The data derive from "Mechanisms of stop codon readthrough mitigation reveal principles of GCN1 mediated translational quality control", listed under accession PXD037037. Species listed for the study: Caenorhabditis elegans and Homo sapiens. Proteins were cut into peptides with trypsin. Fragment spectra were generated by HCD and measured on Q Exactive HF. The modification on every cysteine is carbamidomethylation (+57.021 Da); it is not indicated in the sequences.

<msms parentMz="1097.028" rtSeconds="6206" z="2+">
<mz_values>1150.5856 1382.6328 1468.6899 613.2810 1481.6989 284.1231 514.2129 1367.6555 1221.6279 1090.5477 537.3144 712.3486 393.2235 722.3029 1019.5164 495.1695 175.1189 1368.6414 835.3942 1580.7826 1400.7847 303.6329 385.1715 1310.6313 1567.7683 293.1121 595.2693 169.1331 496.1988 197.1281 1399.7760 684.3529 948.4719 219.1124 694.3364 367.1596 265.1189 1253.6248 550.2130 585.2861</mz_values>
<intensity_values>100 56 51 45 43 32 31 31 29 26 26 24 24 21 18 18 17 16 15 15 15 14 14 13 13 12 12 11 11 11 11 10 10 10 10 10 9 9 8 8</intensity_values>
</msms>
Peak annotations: none made
Rank 1: none found